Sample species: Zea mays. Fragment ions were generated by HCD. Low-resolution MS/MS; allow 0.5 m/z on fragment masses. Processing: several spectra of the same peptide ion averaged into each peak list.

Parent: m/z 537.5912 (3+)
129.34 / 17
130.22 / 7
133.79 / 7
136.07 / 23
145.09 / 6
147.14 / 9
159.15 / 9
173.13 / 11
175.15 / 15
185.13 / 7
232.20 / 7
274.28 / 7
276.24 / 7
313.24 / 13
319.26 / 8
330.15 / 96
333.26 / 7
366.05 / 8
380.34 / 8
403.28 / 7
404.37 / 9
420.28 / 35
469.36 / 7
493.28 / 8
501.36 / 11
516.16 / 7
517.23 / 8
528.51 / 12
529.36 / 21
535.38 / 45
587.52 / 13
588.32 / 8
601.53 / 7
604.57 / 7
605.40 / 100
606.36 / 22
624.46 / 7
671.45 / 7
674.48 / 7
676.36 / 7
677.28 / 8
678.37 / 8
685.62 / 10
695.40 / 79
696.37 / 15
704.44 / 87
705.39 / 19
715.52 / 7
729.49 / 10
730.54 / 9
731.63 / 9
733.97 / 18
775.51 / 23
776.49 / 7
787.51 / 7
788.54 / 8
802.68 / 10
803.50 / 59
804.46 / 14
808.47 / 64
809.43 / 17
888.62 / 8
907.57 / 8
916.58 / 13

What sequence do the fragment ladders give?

For the precursor at m/z 537.5912 in charge state 3+, the neutral mass is 1609.752 Da.

Reading the y ions from the C-terminus, with water plus a proton (19.018) as the start:
y1 175.15: +156.13 = R
y2 232.20: +57.05 = G
y3 319.26: +87.06 = S
y4 420.28: +101.02 = T
y5 535.38: +115.10 = D
y? 695.40: +160.02 = perhaps C + G (order unknown)
y? 808.47: +113.07 = L/I
y? 907.57: +99.10 = V
End of the y ladder to MH+: 703.19 = a gap that this step does not resolve

b series from the N-terminal end, starting value H+ (1.007):
b? 605.40: +604.39 = a gap that this step does not resolve
b? 704.44: +99.04 = V
b? 803.50: +99.06 = V
b? 916.58: +113.08 = L/I

Putting the steps together: <gap 604.39>VVL<gap 160.02>DTSGR. This is not a full sequence. Mass does not tell L from I, so L stands for either.

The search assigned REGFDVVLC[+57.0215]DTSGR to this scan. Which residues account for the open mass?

Gap 604.39 -> REGFD (604.261)
Gap 160.02 -> C[+57.0215] (160.031)
Whole peptide: calculated 1609.752 Da, measured 1609.752.

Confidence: confident
Interpreted peaks: 605.40 -> b5, 704.44 -> b6, 695.40 -> y6, 808.47 -> y7, 803.50 -> b7, 535.38 -> y5, 420.28 -> y4, 606.36 -> b5 iso1, 705.39 -> b6 iso1, 809.43 -> y7 iso1, 175.15 -> y1, 696.37 -> y6 iso1, 804.46 -> b7 iso1, 916.58 -> b8, 587.52 -> b10-H2O²⁺, 319.26 -> y3, 677.28 -> y6-H2O, 907.57 -> y8, 403.28 -> y4-NH3, 232.20 -> y2